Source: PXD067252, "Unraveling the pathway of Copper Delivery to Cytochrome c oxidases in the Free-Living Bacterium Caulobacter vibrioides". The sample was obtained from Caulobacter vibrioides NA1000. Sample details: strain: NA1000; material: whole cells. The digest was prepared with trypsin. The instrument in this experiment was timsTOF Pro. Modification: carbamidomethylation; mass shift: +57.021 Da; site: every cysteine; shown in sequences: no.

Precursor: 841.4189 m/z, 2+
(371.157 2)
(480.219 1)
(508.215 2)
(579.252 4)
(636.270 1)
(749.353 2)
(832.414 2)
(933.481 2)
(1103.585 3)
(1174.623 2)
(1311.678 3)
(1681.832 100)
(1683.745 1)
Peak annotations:
- 1681.832: p
- 579.252: b6
- 1103.585: y10
- 1311.678: y12
- 832.414: p-H2O^2
- 749.353: b8
- 933.481: y8
- 508.215: b5
- 371.157: b4
- 1174.623: y11
- 636.270: b7
- 480.219: a5
Best hit: PGTDHAGIATQMVVER
Confidence: fairly high, 90%
Formula: C70H116N22O24S
Intensity explained: 99%
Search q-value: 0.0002
Source protein: Valine--tRNA ligase (valS, Q9A8N3)
Residues: 78-93
Protein's organism: Caulobacter vibrioides
Observed mass: 1680.823 Da